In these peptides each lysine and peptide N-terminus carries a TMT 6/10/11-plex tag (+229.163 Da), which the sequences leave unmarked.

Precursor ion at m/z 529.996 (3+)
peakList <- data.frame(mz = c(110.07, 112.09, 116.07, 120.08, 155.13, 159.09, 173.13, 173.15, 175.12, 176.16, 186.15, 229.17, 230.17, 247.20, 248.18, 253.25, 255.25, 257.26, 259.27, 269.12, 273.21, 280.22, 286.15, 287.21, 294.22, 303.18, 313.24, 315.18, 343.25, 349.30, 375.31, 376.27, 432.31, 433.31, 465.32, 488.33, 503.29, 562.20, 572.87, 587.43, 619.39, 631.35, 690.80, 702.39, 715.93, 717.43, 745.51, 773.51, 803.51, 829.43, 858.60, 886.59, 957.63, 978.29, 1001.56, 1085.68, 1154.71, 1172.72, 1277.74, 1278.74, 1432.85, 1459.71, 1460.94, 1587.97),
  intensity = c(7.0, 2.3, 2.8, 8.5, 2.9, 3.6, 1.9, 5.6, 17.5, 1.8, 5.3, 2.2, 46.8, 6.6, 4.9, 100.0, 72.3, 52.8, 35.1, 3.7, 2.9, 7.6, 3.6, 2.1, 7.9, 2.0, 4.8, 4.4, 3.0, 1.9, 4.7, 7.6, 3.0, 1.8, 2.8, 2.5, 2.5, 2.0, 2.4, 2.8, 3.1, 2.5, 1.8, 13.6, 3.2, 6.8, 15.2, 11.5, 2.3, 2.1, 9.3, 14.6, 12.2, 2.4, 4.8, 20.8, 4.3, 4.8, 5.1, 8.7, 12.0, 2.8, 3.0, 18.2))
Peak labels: y1 = 175.12 | y2 = 303.18 | y4 = 503.29 | y5 = 631.35 | y6 = 702.39 | y8 = 1001.56 | b1 = 587.43 | b1 2+ = 294.22 | b2 = 773.51 | b3 = 886.59 | b4 = 957.63 | b5 = 1085.68 | b6 = 1172.72 | y2-NH3 = 286.15 | b6-H2O = 1154.71 | a2 = 745.51 | a3 = 858.60 | p = 1587.97 | imm(R-NH3) = 112.09 | imm(W) = 159.09 | whole tag = 230.17
Shortlist:
* KWIAQSLQR [99%]
Modifications: only the fixed ones; Molecular formula: C67[13C]8H124N18[15N]2O17; Intensity explained: 34%; Order not fixed by the main ion series: none

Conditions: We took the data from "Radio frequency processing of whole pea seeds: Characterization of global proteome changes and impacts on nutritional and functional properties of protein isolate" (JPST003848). Origin (species): Lathyrus oleraceus subsp. oleraceus. Experimental condition: material: seed protein isolate. Protease used: trypsin. Instrument for these spectra: Q Exactive.